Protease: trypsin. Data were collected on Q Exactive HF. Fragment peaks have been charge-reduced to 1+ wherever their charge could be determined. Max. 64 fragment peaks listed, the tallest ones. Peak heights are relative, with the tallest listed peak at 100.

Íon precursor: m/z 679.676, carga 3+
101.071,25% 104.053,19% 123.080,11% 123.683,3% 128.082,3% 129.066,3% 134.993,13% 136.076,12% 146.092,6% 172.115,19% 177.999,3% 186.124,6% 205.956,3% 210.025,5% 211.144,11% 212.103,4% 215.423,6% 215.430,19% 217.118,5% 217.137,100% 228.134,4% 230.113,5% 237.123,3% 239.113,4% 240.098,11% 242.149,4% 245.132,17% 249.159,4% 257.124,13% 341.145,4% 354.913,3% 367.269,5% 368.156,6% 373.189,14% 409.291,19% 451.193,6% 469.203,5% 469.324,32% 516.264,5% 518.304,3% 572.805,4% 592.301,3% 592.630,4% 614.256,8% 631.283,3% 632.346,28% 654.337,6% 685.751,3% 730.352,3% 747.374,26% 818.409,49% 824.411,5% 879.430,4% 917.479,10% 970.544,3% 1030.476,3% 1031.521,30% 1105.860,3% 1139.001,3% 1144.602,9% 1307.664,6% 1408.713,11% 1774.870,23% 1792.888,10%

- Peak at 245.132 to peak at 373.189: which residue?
  The gap is 128.057, which matches glutamine (Q), residue mass 128.059.

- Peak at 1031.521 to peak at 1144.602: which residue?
  The match is leucine or isoleucine (L/I): gap 113.081, residue mass 113.084.

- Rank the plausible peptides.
  MIQQQTYLNVADNSGARK (very strong)

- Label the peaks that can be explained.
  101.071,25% [immonium Q] 104.053,19% [immonium M] 123.080,11% [?] 123.683,3% [?] 128.082,3% [?] 129.066,3% [internal GA] 134.993,13% [?] 136.076,12% [immonium Y] 146.092,6% [?] 172.115,19% [?] 177.999,3% [?] 186.124,6% [?] 205.956,3% [?] 210.025,5% [?] 211.144,11% [?] 212.103,4% [internal QT-H2O] 215.423,6% [?] 215.430,19% [?] 217.118,5% [?] 217.137,100% [a2] 228.134,4% [internal LN] 230.113,5% [internal QT] 237.123,3% [?] 239.113,4% [?] 240.098,11% [?] 242.149,4% [internal IQ] 245.132,17% [b2] 249.159,4% [?] 257.124,13% [internal QQ] 341.145,4% [?] 354.913,3% [?] 367.269,5% [?] 368.156,6% [?] 373.189,14% [b3] 409.291,19% [?] 451.193,6% [?] 469.203,5% [?] 469.324,32% [?] 516.264,5% [y10 2+] 518.304,3% [y5] 572.805,4% [y11 2+] 592.301,3% [?] 592.630,4% [?] 614.256,8% [?] 631.283,3% [?] 632.346,28% [y6] 654.337,6% [y12 2+] 685.751,3% [?] 730.352,3% [b6] 747.374,26% [y7] 818.409,49% [y8] 824.411,5% [y15-NH3 2+] 879.430,4% [?] 917.479,10% [y9] 970.544,3% [?] 1030.476,3% [?] 1031.521,30% [y10] 1105.860,3% [?] 1139.001,3% [?] 1144.602,9% [y11] 1307.664,6% [y12] 1408.713,11% [y13] 1774.870,23% [y16-H2O] 1792.888,10% [y16]

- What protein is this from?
  Large ribosomal subunit protein uL14 (rplN, P73310), residues 1 to 18.

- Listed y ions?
  y5, y6, y7, y8, y9, y10, y11, y12, y13 and y16.

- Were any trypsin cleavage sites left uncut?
  Missed cleavages: 1; C-terminal to R17.

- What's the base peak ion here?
  m/z 217.137: a2, the first 2 residues (MI), charge 1+, minus CO.